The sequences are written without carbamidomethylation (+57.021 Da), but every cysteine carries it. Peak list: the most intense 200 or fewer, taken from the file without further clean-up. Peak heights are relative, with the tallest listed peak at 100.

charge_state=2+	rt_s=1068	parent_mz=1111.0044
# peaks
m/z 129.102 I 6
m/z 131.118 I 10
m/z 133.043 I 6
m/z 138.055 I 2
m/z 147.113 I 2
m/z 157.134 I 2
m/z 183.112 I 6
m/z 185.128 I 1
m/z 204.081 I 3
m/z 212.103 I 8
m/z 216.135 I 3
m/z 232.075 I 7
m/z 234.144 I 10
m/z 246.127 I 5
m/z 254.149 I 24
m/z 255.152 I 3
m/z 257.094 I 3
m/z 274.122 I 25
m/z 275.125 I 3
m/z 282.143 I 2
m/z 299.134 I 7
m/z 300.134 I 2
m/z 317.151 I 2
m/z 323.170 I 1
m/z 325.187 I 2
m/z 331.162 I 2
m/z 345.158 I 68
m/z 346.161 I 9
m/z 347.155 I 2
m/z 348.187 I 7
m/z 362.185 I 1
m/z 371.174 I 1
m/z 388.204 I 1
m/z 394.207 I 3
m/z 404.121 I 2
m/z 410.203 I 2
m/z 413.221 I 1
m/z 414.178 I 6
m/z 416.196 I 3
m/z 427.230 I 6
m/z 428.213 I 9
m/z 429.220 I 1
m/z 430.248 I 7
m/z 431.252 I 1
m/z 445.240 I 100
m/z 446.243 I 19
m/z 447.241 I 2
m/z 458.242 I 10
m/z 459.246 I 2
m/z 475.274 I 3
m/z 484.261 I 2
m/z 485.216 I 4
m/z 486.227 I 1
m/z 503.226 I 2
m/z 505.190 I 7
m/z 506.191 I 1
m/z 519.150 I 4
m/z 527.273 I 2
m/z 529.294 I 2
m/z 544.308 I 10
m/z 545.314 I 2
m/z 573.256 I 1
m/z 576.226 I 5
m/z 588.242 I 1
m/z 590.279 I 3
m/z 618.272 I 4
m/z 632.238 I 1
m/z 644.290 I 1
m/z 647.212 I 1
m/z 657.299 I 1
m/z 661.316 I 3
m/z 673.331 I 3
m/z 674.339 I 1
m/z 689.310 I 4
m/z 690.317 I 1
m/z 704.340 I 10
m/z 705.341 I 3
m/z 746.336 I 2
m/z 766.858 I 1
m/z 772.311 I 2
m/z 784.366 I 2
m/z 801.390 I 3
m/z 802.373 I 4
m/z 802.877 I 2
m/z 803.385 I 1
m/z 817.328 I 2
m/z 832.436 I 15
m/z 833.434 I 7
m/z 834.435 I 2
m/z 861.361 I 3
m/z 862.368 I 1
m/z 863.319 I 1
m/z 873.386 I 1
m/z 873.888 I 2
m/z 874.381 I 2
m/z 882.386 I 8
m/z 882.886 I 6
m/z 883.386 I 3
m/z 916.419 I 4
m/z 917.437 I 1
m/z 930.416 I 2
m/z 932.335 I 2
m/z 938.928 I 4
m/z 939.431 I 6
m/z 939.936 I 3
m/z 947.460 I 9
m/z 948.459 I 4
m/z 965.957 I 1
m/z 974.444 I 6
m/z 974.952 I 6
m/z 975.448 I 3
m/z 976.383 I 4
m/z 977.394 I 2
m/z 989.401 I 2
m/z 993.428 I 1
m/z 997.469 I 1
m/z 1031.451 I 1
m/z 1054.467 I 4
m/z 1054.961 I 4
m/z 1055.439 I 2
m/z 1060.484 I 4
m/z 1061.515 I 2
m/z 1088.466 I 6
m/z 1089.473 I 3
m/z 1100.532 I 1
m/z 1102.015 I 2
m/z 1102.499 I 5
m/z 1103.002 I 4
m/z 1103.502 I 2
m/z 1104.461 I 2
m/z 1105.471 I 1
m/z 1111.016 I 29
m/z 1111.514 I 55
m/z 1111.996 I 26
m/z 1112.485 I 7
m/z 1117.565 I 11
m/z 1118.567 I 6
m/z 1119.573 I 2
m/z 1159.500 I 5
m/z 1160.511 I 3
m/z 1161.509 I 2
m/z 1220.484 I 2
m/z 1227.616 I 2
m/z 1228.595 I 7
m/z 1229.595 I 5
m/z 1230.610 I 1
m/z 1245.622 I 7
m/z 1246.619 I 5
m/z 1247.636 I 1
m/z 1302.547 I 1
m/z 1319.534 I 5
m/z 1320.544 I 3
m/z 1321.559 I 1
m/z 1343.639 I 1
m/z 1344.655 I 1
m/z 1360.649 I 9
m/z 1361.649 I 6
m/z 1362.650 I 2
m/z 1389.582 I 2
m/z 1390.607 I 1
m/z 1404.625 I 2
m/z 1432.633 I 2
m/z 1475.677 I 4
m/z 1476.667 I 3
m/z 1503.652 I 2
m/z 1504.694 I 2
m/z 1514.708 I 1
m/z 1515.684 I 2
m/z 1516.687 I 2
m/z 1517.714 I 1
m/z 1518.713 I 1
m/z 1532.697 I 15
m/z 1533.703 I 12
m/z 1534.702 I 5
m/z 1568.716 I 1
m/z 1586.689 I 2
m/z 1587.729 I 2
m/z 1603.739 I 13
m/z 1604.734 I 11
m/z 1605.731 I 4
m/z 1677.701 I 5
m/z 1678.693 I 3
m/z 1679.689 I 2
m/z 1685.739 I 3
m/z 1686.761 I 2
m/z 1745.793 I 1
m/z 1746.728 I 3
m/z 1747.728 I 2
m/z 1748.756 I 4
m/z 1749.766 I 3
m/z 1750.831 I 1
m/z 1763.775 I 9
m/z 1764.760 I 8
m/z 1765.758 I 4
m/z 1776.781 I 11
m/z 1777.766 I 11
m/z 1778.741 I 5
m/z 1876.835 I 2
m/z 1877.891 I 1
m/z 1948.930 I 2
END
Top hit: LCALCAGDDQGLDKCVPNSK
Probability correct: 99%
Mass error: -1.4 ppm
Bonds covered: 18 of 19
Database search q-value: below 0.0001
Neutral mass: 2219.994 Da
Fragment assignments: 147.113 = y1, 234.144 = y2, 348.187 = y3, 445.240 = y4, 544.308 = y5, 704.340 = y6, 832.436 = y7, 947.460 = y8, 1117.565 = y10, 1245.622 = y11, 1360.649 = y12, 1475.677 = y13, 1532.697 = y14, 766.858 = y14++, 1603.739 = y15, 802.373 = y15++, 1763.775 = y16, 882.386 = y16++, 1876.835 = y17, 938.928 = y17++, 974.444 = y18++, 1054.467 = y19++, 274.122 = b2, 345.158 = b3, 458.242 = b4, 618.272 = b5, 689.310 = b6, 746.336 = b7, 861.361 = b8, 976.383 = b9, 1389.582 = b13, 1677.701 = b15, 1776.781 = b16, 129.102 = y1-H2O, 216.135 = y2-H2O, 331.162 = y3-NH3, 427.230 = y4-H2O, 428.213 = y4-NH3, 1100.532 = y10-NH3, 1227.616 = y11-H2O, 1228.595 = y11-NH3, 1515.684 = y14-NH3, 1746.728 = y16-NH3, 873.386 = y16-H2O++, 930.416 = y17-NH3++, 246.127 = a2, 430.248 = a4, 590.279 = a5, 661.316 = a6, 1102.499 = prec-NH3++, 157.134 = internal AL-CO, 185.128 = internal AL, 204.081 = internal CA-CO, 212.103 = internal PN, 232.075 = internal CA, 299.134 = internal PNS, 388.204 = internal KCV, 404.121 = internal CAGD, 416.196 = internal ALCA, 503.226 = internal DKCV, 505.190 = internal CALC, 133.043 = immonium C(cam), 275.125 = b2 13C, 346.161 = b3 13C, 429.220 = y4-NH3 13C, 431.252 = a4 13C, 446.243 = y4 13C, 459.246 = b4 13C, 506.191 = internal CALC 13C, 545.314 = y5 13C, 690.317 = b6 13C, 705.341 = y6 13C, 802.877 = y15++ 13C, 803.385 = y15++ 13C2, 833.434 = y7 13C, 834.435 = y7 13C2, 862.368 = b8 13C, 873.888 = y16-H2O++ 13C, 882.886 = y16++ 13C, 883.386 = y16++ 13C2, 939.431 = y17++ 13C, 939.936 = y17++ 13C2, 948.459 = y8 13C, 974.952 = y18++ 13C, 975.448 = y18++ 13C2, 977.394 = b9 13C, 1054.961 = y19++ 13C, 1103.002 = prec-NH3++ 13C, 1103.502 = prec-NH3++ 13C2, 1118.567 = y10 13C, 1119.573 = y10 13C2, 1229.595 = y11-NH3 13C, 1246.619 = y11 13C, 1361.649 = y12 13C, 1362.650 = y12 13C2, 1516.687 = y14-NH3 13C, 1533.703 = y14 13C, 1534.702 = y14 13C2, 1604.734 = y15 13C, 1605.731 = y15 13C2, 1678.693 = b15 13C, 1679.689 = b15 13C2, 1747.728 = y16-NH3 13C

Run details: The digesting enzyme was trypsin. MS/MS acquired on Orbitrap Exploris 480.